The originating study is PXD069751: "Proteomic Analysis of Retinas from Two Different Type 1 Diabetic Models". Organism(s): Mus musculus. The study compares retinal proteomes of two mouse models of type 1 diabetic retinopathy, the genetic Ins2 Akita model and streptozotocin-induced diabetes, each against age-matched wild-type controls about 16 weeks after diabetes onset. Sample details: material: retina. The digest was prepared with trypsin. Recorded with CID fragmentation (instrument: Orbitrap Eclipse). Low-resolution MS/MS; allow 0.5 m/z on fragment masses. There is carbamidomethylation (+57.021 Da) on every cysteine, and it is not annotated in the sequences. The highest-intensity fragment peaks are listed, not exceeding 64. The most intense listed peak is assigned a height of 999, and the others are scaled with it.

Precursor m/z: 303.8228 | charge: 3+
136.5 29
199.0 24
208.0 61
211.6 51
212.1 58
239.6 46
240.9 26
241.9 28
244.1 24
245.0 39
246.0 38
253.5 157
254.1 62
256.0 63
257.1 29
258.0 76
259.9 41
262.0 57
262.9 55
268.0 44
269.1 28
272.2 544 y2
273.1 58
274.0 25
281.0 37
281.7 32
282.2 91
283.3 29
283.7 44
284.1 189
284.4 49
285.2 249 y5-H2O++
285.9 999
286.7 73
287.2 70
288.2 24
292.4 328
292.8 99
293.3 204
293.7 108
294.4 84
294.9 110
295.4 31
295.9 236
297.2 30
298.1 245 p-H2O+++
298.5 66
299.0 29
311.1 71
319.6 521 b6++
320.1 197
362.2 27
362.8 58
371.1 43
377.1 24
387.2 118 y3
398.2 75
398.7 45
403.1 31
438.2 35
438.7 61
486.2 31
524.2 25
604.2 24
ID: NAHVTDPR, probability 98%
Mods: none
Molecular formula: C37H60N14O13
Theoretical neutral mass: 908.4464 Da
Precursor mass error: +0.2 ppm
Intensity explained: 26%
Cleavages seen: 2 of 7
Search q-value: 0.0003
Precursor neutral mass: 908.447 Da